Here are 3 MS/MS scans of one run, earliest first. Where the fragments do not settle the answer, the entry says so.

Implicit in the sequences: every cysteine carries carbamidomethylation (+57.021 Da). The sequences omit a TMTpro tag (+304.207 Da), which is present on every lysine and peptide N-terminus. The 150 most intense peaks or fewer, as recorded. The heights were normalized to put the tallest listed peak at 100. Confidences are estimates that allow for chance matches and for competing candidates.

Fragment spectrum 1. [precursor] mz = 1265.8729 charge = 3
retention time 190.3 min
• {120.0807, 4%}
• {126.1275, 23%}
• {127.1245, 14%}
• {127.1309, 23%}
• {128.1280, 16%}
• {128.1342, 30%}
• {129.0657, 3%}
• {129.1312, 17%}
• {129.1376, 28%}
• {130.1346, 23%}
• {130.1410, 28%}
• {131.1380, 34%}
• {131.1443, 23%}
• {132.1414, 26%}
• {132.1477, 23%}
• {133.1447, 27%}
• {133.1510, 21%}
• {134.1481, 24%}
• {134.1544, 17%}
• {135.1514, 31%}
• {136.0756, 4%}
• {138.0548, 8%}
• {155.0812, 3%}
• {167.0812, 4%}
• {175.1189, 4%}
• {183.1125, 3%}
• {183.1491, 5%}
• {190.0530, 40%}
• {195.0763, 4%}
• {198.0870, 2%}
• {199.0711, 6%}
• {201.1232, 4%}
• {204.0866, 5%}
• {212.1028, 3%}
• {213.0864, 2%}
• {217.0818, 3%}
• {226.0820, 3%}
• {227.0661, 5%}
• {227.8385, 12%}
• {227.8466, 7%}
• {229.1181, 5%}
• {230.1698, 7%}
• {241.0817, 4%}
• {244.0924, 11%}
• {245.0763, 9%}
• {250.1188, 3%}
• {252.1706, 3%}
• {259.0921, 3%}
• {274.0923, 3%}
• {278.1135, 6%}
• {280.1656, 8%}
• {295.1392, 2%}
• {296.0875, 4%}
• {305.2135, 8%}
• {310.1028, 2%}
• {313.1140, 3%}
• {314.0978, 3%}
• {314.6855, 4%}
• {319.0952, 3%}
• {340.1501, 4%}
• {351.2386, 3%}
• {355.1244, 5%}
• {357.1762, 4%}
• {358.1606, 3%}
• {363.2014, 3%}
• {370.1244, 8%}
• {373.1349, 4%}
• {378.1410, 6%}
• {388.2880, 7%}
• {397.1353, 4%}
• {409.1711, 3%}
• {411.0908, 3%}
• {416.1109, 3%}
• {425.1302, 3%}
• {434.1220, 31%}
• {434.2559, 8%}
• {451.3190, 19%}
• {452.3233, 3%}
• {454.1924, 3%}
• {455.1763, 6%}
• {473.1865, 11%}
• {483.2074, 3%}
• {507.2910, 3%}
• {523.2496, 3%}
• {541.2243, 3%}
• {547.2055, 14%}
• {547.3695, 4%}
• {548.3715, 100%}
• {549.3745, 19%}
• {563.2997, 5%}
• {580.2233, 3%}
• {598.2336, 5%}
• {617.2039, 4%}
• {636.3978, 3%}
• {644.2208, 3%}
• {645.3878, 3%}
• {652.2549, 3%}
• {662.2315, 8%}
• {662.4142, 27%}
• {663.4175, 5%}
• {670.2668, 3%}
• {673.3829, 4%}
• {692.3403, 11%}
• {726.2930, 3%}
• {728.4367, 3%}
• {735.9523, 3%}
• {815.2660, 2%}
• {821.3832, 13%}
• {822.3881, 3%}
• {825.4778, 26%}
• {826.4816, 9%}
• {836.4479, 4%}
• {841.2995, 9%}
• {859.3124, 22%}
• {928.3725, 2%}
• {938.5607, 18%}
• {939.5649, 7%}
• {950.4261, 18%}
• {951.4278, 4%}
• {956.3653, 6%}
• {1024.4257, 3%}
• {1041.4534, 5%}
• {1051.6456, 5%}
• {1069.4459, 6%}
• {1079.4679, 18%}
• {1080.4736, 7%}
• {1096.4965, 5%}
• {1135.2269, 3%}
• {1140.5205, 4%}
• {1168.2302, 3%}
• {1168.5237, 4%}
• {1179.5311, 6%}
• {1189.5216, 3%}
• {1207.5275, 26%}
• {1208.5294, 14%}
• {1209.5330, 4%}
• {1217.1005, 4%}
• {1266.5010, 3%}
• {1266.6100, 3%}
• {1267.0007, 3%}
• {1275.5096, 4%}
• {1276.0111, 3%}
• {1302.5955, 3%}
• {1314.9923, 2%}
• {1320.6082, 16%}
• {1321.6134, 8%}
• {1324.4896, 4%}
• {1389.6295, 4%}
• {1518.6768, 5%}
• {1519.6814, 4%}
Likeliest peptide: EEEEEEQIS[Phospho]ESES[Phospho]EDEENEIIYNPK
Estimated confidence: 40%
Other candidates: EEEEEEQIS[Phospho]ES[Phospho]ESEDEENEIIYNPK (prob. 35%); EEEEEEQISES[Phospho]ES[Phospho]EDEENEIIYNPK (prob. 25%)
These differ only in where the modification sits.
Observed mass: 3794.597 Da
Ions assigned, taking the likeliest candidate: 126.1275 [tag reporter], 127.1245 [tag reporter], 127.1309 [tag reporter], 128.1280 [tag reporter], 128.1342 [tag reporter], 129.1312 [tag reporter], 129.1376 [tag reporter], 130.1346 [tag reporter], 130.1410 [tag reporter], 131.1380 [tag reporter], 131.1443 [tag reporter], 132.1414 [tag reporter], 132.1477 [tag reporter], 133.1447 [tag reporter], 133.1510 [tag reporter], 134.1481 [tag reporter], 134.1544 [tag reporter], 135.1514 [tag reporter], 136.0756 [immonium Y], 199.0711 [internal ES-H2O], 212.1028 [internal NP], 217.0818 [internal ES], 226.0820 [internal EN-H2O], 227.0661 [internal ED-H2O], 241.0817 [internal EE-H2O], 244.0924 [internal EN], 245.0763 [internal ED], 250.1188 [internal YN-CO], 259.0921 [internal EE], 278.1135 [internal YN], 305.2135 [tag ion], 355.1244 [internal EEN-H2O], 357.1762 [internal NEI], 373.1349 [internal EEN], 434.2559 [b(1)+], 451.3190 [y(1)+], 452.3233 [y(1)+ isotope], 548.3715 [y(2)+], 549.3745 [y(2)+ isotope], 563.2997 [b(2)+], 645.3878 [y(3)-NH3+], 662.4142 [y(3)+], 663.4175 [y(3)+ isotope], 692.3403 [b(3)+], 821.3832 [b(4)+], 822.3881 [b(4)+ isotope], 825.4778 [y(4)+], 826.4816 [y(4)+ isotope], 938.5607 [y(5)+], 939.5649 [y(5)+ isotope], 950.4261 [b(5)+], 951.4278 [b(5)+ isotope], 1051.6456 [y(6)+], 1079.4679 [b(6)+], 1080.4736 [b(6)+ isotope], 1179.5311 [a(7)+], 1189.5216 [b(7)-H2O+], 1207.5275 [b(7)+], 1208.5294 [b(7)+ isotope], 1209.5330 [b(7)+ 2nd isotope], 1302.5955 [b(8)-H2O+], 1320.6082 [b(8)+], 1321.6134 [b(8)+ isotope], 1389.6295 [b(9)-H3PO4+], 1518.6768 [b(10)-H3PO4+], 1519.6814 [b(10)-H3PO4+ isotope]

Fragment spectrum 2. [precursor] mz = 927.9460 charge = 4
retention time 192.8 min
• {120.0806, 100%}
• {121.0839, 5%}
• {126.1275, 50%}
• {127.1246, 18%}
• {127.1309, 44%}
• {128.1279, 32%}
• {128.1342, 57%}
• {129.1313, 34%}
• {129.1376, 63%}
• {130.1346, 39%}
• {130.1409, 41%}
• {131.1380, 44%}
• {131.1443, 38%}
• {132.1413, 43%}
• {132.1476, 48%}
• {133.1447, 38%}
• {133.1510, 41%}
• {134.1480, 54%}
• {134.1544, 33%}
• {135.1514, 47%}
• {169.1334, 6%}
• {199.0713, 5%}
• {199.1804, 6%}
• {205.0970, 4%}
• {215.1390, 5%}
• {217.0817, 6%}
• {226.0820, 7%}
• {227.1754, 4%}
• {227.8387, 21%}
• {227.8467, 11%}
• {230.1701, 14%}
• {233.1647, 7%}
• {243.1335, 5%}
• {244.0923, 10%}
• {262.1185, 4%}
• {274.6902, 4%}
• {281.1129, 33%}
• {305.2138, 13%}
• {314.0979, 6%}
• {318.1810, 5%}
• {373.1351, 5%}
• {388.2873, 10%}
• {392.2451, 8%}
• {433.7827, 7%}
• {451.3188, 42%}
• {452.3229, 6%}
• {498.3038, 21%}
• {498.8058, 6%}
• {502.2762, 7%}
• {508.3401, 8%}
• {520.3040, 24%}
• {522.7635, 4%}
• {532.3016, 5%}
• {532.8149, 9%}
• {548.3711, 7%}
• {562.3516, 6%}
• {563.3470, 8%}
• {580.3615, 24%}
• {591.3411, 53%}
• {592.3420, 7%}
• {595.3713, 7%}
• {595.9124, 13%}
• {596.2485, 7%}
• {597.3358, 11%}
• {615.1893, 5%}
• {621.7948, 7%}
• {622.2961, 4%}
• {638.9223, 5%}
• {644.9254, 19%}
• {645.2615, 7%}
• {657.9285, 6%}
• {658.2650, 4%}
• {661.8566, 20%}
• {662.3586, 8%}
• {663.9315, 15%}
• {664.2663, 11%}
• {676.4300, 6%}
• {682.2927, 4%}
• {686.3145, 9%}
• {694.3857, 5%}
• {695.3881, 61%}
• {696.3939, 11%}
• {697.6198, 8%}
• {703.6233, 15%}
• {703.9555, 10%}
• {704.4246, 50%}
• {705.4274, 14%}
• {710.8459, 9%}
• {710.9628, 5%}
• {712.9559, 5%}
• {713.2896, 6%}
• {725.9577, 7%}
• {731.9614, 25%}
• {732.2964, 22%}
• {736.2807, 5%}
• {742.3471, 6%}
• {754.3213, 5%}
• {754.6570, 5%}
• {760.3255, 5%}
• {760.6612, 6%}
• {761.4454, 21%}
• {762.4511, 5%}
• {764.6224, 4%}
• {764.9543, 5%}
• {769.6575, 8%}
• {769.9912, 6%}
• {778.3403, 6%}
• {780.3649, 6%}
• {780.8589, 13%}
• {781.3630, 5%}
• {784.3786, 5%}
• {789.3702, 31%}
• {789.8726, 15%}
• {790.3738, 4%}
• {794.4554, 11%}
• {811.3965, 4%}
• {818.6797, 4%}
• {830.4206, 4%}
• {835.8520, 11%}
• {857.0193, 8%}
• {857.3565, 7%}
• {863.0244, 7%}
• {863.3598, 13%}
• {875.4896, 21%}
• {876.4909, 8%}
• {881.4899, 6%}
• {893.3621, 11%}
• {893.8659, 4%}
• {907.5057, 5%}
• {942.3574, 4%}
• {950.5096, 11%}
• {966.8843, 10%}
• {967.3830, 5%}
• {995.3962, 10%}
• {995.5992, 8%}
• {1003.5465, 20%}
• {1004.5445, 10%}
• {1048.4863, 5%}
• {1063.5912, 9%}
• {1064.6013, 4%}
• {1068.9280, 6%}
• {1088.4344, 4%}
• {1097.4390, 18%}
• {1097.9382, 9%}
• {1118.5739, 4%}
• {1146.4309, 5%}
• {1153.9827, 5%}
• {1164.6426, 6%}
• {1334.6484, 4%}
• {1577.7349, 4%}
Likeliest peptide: SQALGNQNSENEILLEGDDDTLS[Phospho]SVDEK
Estimated confidence: 95%
Other candidates: none in contention
Precursor mass error: +0.0 ppm
Matched intensity: 57%
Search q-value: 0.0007
Observed mass: 3707.755 Da
Ions assigned: 126.1275 [tag reporter], 127.1246 [tag reporter], 127.1309 [tag reporter], 128.1279 [tag reporter], 128.1342 [tag reporter], 129.1313 [tag reporter], 129.1376 [tag reporter], 130.1346 [tag reporter], 130.1409 [tag reporter], 131.1380 [tag reporter], 131.1443 [tag reporter], 132.1413 [tag reporter], 132.1476 [tag reporter], 133.1447 [tag reporter], 133.1510 [tag reporter], 134.1480 [tag reporter], 134.1544 [tag reporter], 135.1514 [tag reporter], 305.2138 [tag ion], 373.1351 [internal ENE], 392.2451 [b(1)+], 451.3188 [y(1)+], 452.3229 [y(1)+ isotope], 520.3040 [b(2)+], 532.3016 [y(7)-H3PO4++], 562.3516 [y(2)-H2O+], 563.3470 [a(3)+], 580.3615 [y(2)+], 591.3411 [b(3)+], 592.3420 [b(3)+ isotope], 676.4300 [a(4)+], 695.3881 [y(3)+], 696.3939 [y(3)+ isotope], 704.4246 [b(4)+], 705.4274 [b(4)+ isotope], 761.4454 [b(5)+], 762.4511 [b(5)+ isotope], 780.3649 [y(25)++++], 794.4554 [y(4)+], 875.4896 [b(6)+], 876.4909 [b(6)+ isotope], 881.4899 [y(5)+], 950.5096 [y(6)-H3PO4+], 1003.5465 [b(7)+], 1004.5445 [b(7)+ isotope], 1048.4863 [y(6)+], 1063.5912 [y(7)-H3PO4+], 1064.6013 [y(7)-H3PO4+ isotope], 1164.6426 [y(8)-H3PO4+]

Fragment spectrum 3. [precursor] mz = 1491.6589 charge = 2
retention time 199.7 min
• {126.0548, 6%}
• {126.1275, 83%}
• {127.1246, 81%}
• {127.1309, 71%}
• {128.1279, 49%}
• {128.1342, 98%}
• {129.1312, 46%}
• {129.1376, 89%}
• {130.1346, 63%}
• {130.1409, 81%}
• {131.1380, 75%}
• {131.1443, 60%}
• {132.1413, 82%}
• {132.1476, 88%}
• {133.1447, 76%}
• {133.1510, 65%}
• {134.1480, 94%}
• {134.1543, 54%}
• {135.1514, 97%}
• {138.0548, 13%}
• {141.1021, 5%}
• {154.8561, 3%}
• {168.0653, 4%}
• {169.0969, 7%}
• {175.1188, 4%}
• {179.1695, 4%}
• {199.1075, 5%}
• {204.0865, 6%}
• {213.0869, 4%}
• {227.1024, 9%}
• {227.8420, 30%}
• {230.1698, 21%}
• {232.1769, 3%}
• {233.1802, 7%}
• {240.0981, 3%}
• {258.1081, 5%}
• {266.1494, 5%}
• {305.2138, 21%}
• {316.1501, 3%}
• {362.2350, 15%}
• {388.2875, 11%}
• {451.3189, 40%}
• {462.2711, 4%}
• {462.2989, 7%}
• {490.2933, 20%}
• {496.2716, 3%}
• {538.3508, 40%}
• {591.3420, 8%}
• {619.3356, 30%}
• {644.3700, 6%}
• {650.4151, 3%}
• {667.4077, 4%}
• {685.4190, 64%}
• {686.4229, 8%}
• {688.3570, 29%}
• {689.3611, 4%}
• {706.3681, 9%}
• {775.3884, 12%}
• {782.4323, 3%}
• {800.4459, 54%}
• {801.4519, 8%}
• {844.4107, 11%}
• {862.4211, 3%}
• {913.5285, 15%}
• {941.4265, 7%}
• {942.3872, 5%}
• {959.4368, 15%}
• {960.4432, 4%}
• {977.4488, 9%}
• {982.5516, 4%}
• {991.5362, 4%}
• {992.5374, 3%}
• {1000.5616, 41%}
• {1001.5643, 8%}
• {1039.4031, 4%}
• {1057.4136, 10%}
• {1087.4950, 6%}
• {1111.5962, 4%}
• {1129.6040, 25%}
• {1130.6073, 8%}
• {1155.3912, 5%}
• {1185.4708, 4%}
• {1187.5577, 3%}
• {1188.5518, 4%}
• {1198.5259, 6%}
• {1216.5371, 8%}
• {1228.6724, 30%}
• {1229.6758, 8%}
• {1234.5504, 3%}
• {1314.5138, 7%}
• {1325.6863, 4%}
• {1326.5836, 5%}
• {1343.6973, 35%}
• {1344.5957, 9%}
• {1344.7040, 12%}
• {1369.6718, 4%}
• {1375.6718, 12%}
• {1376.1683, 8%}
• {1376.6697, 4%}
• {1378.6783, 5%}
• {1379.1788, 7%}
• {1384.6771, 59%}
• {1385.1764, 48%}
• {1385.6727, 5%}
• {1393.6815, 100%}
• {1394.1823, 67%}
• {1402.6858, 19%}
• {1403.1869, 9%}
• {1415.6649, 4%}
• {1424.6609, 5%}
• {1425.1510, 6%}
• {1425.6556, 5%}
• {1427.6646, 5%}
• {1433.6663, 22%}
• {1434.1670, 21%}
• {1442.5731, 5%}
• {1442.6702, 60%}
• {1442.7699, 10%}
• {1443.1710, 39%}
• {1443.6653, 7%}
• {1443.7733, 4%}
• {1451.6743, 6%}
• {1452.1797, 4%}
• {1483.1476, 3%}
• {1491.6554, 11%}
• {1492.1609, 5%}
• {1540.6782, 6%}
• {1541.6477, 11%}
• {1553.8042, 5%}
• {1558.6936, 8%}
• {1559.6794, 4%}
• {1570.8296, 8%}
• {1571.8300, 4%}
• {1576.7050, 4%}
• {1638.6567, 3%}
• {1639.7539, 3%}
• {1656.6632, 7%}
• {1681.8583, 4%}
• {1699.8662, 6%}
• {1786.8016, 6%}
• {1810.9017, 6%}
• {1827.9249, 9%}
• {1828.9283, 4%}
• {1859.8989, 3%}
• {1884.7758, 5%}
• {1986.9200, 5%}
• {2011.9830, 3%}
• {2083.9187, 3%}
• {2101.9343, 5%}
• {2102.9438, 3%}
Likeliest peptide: GQESS[Phospho]S[Phospho]DQEQVDVESIDFSK
Estimated confidence: 95%
Other candidates: GQES[Phospho]SS[Phospho]DQEQVDVESIDFSK (prob. 5%)
These differ only in where the modification sits.
Precursor mass error: -1.5 ppm
Matched intensity: 75%
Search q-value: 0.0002
Observed mass: 2981.303 Da
Ions assigned, taking the likeliest candidate: 126.1275 [tag reporter], 127.1246 [tag reporter], 127.1309 [tag reporter], 128.1279 [tag reporter], 128.1342 [tag reporter], 129.1312 [tag reporter], 129.1376 [tag reporter], 130.1346 [tag reporter], 130.1409 [tag reporter], 131.1380 [tag reporter], 131.1443 [tag reporter], 132.1413 [tag reporter], 132.1476 [tag reporter], 133.1447 [tag reporter], 133.1510 [tag reporter], 134.1480 [tag reporter], 134.1543 [tag reporter], 135.1514 [tag reporter], 240.0981 [internal QE-H2O], 258.1081 [internal QE], 305.2138 [tag ion], 316.1501 [internal VES], 362.2350 [b(1)+], 451.3189 [y(1)+], 462.2989 [a(2)+], 490.2933 [b(2)+], 538.3508 [y(2)+], 591.3420 [a(3)+], 619.3356 [b(3)+], 667.4077 [y(3)-H2O+], 685.4190 [y(3)+], 686.4229 [y(3)+ isotope], 688.3570 [b(4)-H2O+], 689.3611 [b(4)-H2O+ isotope], 706.3681 [b(4)+], 775.3884 [b(5)-H3PO4+], 782.4323 [y(4)-H2O+], 800.4459 [y(4)+], 801.4519 [y(4)+ isotope], 913.5285 [y(5)+], 942.3872 [b(6)-H3PO4+], 982.5516 [y(6)-H2O+], 1000.5616 [y(6)+], 1001.5643 [y(6)+ isotope], 1057.4136 [b(7)-H3PO4+], 1111.5962 [y(7)-H2O+], 1129.6040 [y(7)+], 1130.6073 [y(7)+ isotope], 1155.3912 [b(7)+], 1185.4708 [b(8)-H3PO4+], 1228.6724 [y(8)+], 1229.6758 [y(8)+ isotope], 1314.5138 [b(9)-H3PO4+], 1325.6863 [y(9)-H2O+], 1343.6973 [y(9)+], 1344.7040 [y(9)+ isotope], 1442.5731 [b(10)-H3PO4+], 1442.6702 [p-H3PO4++], 1442.7699 [y(10)+], 1443.1710 [p-H3PO4++ isotope], 1443.6653 [p-H3PO4++ 2nd isotope], 1443.7733 [y(10)+ isotope], 1483.1476 [p-NH3++], 1491.6554 [p++], 1492.1609 [p++ isotope], 1541.6477 [b(11)-H3PO4+], 1553.8042 [y(11)-NH3+], 1570.8296 [y(11)+], 1571.8300 [y(11)+ isotope], 1656.6632 [b(12)-H3PO4+], 1681.8583 [y(12)-H2O+], 1699.8662 [y(12)+], 1810.9017 [y(13)-NH3+], 1827.9249 [y(13)+], 1828.9283 [y(13)+ isotope], 1884.7758 [b(14)-H3PO4+], 2011.9830 [y(15)-H3PO4+]

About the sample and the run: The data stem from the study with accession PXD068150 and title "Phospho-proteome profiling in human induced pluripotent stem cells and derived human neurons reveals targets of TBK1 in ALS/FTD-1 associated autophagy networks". The specimen is from Homo sapiens. Experimental condition: method: TMTpro 18-plex, Orbitrap HCD MS2. Enzyme: trypsin. Fragmentation type: HCD.